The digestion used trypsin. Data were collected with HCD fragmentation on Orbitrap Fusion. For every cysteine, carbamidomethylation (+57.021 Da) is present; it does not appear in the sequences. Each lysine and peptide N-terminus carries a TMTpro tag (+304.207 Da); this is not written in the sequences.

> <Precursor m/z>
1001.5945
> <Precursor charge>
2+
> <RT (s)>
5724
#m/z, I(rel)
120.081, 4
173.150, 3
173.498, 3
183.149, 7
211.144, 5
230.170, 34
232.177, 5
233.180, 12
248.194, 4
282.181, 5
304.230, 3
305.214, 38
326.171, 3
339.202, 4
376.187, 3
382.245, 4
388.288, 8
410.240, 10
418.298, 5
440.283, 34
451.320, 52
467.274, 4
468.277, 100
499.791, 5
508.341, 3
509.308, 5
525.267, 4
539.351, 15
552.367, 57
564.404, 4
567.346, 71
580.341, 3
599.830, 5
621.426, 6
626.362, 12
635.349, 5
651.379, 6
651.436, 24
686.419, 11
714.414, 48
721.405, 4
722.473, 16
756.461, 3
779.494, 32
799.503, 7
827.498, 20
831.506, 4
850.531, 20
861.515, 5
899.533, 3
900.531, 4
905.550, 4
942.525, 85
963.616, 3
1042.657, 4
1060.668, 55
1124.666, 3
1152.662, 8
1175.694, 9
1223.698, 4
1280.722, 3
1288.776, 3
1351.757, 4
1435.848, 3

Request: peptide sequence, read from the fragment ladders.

A neutral mass of 2001.174 Da follows from the precursor at m/z 1001.5945 with charge 2+.

y ions read from the C-terminal end; the starting point is water plus a proton (19.018):
y1 451.320: +432.302 = K(+304.21)
y2 552.367: +101.047 = T
y3 651.436: +99.069 = V
y4 722.473: +71.037 = A
y5 779.494: +57.021 = G
y6 850.531: +71.037 = A
y7 963.616: +113.085 = L/I
y8 1060.668: +97.052 = P
y9 1175.694: +115.026 = D
y10 1288.776: +113.082 = L/I
y11 1435.848: +147.072 = F
From the last y ion to the whole peptide (MH+): 566.33 = a gap that fits V + Y, after taking off the terminal +304.21 (order open)

The b ladder begins at 1.007 (a proton) and is read from the N-terminus:
b1 468.277: +467.270 = Y with the terminal +304.21
b2 567.346: +99.069 = V
b3 714.414: +147.068 = F
b4 827.498: +113.084 = L/I
b5 942.525: +115.027 = D
b7 1152.662: +210.137 = a gap that fits L/I + P (order open)
b8 1223.698: +71.036 = A
b9 1280.722: +57.024 = G
b10 1351.757: +71.035 = A
MH+ less water exceeds the last b ion by 632.41, corresponding to an unread stretch

The peptide YVFLDPLAGAVTK is the match, with a theoretical mass of 2001.180 Da. Note that the steps do not separate L from I.

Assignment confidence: 99%
Marked peaks: 468.277 [b1] | 942.525 [b5] | 567.346 [b2] | 552.367 [y2] | 1060.668 [y8] | 451.320 [y1] | 714.414 [b3] | 305.214 [cleaved tag] | 440.283 [a1] | 779.494 [y5] | 651.436 [y3] | 850.531 [y6] | 827.498 [b4] | 722.473 [y4] | 539.351 [a2] | 686.419 [a3] | 410.240 [int. PLAGA] | 1175.694 [y9] | 1152.662 [b7] | 183.149 [int. PL-CO] | 799.503 [a4] | 282.181 [int. PLA] | 509.308 [int. PLAGAV] | 211.144 [int. PL] | 1042.657 [y8-H2O] | 1351.757 [b10] | 1223.698 [b8] | 339.202 [int. PLAG] | 120.081 [immonium F] | 376.187 [int. FLD] | 1435.848 [y11] | 1288.776 [y10] | 1280.722 [b9] | 963.616 [y7] | 326.171 [int. LDP] | 1124.666 [a7]